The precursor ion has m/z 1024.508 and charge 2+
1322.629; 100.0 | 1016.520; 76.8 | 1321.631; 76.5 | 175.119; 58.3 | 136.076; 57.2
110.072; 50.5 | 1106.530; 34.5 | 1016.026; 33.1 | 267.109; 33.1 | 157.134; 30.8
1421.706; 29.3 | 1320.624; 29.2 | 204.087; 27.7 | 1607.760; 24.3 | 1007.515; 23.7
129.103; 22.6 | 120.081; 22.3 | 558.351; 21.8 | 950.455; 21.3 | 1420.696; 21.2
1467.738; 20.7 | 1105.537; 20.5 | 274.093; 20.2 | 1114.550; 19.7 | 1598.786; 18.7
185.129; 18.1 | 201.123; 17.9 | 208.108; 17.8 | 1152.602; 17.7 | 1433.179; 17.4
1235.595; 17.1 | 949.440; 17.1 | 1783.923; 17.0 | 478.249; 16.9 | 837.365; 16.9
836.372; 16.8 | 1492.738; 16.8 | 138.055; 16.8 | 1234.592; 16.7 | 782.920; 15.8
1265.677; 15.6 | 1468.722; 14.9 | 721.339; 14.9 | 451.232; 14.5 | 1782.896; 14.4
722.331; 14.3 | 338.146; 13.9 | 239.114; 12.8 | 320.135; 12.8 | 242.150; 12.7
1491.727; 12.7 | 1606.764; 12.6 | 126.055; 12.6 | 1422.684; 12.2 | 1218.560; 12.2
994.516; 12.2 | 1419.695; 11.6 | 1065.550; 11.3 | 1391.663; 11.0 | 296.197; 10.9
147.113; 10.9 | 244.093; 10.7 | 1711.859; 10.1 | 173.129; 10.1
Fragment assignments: 173.129 (a2), 175.119 (y1), 201.123 (b2), 296.197 (b3-H2O), 478.249 (y4), 721.339 (y6), 836.372 (y7), 949.440 (y8), 1105.537 (y10), 1234.592 (y11), 1235.595 (y11 isotope), 1321.631 (y12), 1322.629 (y12 isotope), 1420.696 (y13), 1421.706 (y13 isotope), 1491.727 (y14), 1492.738 (y14 isotope), 1606.764 (y15), 1607.760 (y15 isotope)
Likeliest peptide: LSLQDAVSQ[+0.9840]GVIDQDMATR
Confidence: 0.85
Modified residues: deamidation on Q9
Formula: C84H142N24O33S
Share of listed intensity explained: 35%
Bond coverage: 12 of 18
Taxon: Homo sapiens
Observed mass: 2047.001 Da
Order taken from the database: L1-S2, L3-Q4, G10-V11, Q14-D15, M16-T18

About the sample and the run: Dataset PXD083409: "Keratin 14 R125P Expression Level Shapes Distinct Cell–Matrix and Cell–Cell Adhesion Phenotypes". The sample analysed here came from Homo sapiens. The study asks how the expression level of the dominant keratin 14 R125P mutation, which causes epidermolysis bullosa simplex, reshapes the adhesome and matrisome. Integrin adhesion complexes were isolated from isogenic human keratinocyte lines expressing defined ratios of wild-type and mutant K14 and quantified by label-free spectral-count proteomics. Sample conditions: material: integrin adhesion complexes from keratinocytes; time: 72 h culture; extract: DTBP-crosslinked integrin adhesion complex isolation, in-gel trypsin digestion. Digestion enzyme: trypsin. Mass spectrometer used: Q Exactive HF.